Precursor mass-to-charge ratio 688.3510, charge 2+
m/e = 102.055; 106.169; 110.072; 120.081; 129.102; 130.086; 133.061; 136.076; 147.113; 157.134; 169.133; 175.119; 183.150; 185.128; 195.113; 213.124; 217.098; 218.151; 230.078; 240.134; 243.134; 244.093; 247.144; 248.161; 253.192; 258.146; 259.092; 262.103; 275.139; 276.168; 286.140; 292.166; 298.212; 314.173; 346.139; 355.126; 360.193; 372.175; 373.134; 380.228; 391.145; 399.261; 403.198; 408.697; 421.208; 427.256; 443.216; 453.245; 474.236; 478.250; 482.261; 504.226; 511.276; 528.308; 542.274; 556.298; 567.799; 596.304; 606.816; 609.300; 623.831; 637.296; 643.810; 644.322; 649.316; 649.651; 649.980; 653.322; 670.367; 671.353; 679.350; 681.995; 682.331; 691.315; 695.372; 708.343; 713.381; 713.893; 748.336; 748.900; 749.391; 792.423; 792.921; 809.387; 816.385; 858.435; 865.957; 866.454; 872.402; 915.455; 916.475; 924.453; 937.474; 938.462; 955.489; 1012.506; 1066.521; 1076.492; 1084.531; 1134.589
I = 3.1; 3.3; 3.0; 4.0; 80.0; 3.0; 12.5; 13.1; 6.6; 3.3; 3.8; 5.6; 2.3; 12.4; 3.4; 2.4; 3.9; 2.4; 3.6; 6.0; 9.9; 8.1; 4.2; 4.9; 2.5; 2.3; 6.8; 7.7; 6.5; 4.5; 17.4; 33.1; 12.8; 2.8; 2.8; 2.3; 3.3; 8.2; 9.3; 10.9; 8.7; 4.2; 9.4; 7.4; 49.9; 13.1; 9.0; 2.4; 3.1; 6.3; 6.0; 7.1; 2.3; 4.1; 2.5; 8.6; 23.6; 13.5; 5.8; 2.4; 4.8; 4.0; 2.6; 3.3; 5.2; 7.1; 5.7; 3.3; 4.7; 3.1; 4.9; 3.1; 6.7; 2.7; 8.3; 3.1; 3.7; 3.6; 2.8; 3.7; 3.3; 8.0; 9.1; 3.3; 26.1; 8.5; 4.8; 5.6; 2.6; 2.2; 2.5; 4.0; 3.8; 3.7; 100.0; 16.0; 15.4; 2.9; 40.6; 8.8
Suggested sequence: YKEPYVNYATK - 99%
Modifications: none; Calculated monoisotopic mass: 1374.6820 Da; Intensity explained: 49%
Assignments: 147.113 [y1 +K]; 248.161 [y2 +T]; 482.261 [y4 +YA]; 596.304 [y5 +N]; 695.372 [y6 +V]; 858.435 [y7 +Y]; 955.489 [y8 +P]; 478.250 [y8^2+]; 1084.531 [y9 +E]; 606.816 [y10^2+ +K]; 292.166 [b2 +YK]; 421.208 [b3 +E]; 129.102 [y1-H2O]; 130.086 [y1-NH3]; 937.474 [y8-H2O]; 938.462 [y8-NH3]; 1066.521 [y9-H2O]; 275.139 [b2-NH3]; 403.198 [b3-H2O]; 679.350 [prec-H2O^2+]; 360.193 [PYV internal]; 474.236 [PYVN internal]; 637.296 [PYVNY internal]; 102.055 [E immonium]; 136.076 [Y immonium]

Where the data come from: The study's record names Cellulophaga lytica and Pseudosulfitobacter pseudonitzschiae. Experimental condition: material: cells from agar colonies; medium: RMAR agar (1.2% agar). Enzyme used for proteolysis: trypsin. Mass spectrometer: Orbitrap Exploris 480. Fragmentation method: HCD.